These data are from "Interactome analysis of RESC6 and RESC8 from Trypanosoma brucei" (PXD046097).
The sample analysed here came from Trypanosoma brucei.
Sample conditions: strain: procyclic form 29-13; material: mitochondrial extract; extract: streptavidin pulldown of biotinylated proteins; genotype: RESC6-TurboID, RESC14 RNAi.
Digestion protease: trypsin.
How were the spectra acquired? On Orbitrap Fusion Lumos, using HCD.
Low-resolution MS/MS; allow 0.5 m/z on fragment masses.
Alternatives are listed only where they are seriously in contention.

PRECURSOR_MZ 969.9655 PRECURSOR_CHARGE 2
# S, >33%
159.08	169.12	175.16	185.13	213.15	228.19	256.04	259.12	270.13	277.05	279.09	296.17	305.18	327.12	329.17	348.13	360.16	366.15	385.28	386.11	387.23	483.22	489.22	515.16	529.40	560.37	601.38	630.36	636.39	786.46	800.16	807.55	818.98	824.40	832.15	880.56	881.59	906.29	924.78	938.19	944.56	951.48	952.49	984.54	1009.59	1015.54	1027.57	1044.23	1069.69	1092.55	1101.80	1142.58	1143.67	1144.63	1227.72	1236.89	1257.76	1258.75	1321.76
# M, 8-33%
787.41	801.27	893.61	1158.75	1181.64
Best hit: IVM(ox)EETEFHLM(ox)LESAK (90%)
Mods: oxidation on M3 and oxidation on M11 | Molecular formula: C84H135N19O29S2 | Mass error: +2.6 ppm | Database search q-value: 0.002 | Measured neutral mass: 1937.916 Da | Order not shown by the fragments: I1-V2, T6-F8, L10-E13, S14-K16
Matched peaks: 185.13 -> a2, 213.15 -> b2, 305.18 -> y3, 360.16 -> b3, 489.22 -> b4, 807.55 -> y7, 944.56 -> y8, 1321.76 -> y11